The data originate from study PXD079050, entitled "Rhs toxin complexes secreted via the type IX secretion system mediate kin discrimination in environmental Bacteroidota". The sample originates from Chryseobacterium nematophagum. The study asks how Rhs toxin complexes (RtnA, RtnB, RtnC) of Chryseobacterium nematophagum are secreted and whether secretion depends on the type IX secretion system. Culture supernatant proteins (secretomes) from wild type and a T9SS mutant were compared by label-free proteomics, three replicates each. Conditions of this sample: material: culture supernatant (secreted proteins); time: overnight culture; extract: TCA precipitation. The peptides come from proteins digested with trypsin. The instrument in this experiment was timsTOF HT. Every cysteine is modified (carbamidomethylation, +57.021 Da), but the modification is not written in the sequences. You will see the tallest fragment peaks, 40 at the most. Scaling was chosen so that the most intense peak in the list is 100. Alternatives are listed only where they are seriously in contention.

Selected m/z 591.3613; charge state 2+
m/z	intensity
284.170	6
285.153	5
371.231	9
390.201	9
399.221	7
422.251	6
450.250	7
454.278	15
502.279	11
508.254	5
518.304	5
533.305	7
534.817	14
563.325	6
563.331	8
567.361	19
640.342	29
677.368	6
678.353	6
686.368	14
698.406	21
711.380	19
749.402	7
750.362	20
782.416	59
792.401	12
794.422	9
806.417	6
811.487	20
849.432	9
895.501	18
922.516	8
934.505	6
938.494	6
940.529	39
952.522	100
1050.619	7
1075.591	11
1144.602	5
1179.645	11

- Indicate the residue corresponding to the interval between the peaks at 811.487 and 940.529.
  Observed difference: 129.042. Matching residue: glutamate (E). Residue mass: 129.043.

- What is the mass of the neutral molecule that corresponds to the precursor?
  Computed: 1180.708 Da. Method: (m/z − 1.00728) × 2.

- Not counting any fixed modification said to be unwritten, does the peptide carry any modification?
  No modification to report.

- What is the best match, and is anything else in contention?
  - LKEIMIGIHK	very strong, 99%

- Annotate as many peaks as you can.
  {"y2+": 284.170, "b3+": 371.231, "y4+": 454.278, "b9++": 518.304, "y9++": 534.817, "y5+": 567.361, "y6+": 698.406, "y7+": 811.487, "y8-H2O+": 922.516, "y8+": 940.529, "y9-H2O+": 1050.619}
Probably mixed in: NIGIAAHIDAGK (2+), giving y4+ 390.201, y6+ 640.342, y7+ 711.380, y8+ 782.416, y9+ 895.501, y10+ 952.522